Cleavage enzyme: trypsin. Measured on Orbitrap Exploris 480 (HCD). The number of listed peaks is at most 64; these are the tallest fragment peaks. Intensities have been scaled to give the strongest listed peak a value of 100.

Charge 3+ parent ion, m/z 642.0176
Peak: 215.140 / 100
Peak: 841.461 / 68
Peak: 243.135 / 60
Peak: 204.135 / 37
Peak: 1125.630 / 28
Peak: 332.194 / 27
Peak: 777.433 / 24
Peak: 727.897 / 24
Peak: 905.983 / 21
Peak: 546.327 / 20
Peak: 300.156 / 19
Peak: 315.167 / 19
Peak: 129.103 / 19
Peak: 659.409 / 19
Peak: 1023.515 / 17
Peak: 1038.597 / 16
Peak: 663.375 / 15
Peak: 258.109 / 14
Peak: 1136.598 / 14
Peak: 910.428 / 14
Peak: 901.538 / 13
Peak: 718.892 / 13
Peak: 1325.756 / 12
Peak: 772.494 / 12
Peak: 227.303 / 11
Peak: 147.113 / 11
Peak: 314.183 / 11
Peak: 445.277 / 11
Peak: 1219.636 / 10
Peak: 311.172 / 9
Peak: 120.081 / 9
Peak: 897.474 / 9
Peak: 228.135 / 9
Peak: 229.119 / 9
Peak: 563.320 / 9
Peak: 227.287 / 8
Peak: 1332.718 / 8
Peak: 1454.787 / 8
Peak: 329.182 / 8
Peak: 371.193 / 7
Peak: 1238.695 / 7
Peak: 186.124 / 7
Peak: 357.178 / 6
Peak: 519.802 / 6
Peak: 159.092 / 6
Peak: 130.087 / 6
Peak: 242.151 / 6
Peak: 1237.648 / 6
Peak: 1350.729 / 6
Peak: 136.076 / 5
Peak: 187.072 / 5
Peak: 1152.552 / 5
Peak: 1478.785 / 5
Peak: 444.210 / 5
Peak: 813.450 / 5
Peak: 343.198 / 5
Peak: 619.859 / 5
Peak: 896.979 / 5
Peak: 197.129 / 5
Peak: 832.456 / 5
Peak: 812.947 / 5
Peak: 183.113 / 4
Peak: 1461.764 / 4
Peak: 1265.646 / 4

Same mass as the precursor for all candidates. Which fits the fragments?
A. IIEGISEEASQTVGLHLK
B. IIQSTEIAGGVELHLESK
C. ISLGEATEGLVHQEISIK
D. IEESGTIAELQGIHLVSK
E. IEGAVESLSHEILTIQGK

IEGAVESLSHEILTIQGK, candidate E.

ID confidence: 0.99
What each peak is:
mz,ion
129.103,y1-H2O
130.087,y1-NH3
147.113,y1
186.124,y2-H2O
187.072,int(EG)
204.135,y2
215.140,a2
228.135,int(GAV)
229.119,int(VE)
242.151,int(IQ)
243.135,b2
258.109,int(EGA)
300.156,b3
314.183,y3-H2O
315.167,y3-NH3
332.194,y3
343.198,a4
357.178,int(EGAV)
371.193,b4
445.277,y4
519.802,y9 2+
546.327,y5
563.320,y10 2+
619.859,y11 2+
659.409,y6
663.375,y12 2+
718.892,y13-H2O 2+
727.897,y13 2+
772.494,y7
777.433,y14 2+
812.947,y15 2+
813.450,y15 2+ 13C
832.456,y16-H2O 2+
841.461,y16 2+
896.979,y17-H2O 2+
897.474,y17-NH3 2+
901.538,y8
905.983,y17 2+
1023.515,b10
1038.597,y9
1125.630,y10
1152.552,b11
1237.648,a12
1265.646,b12
1325.756,y12
1454.787,y13
1461.764,b14-H2O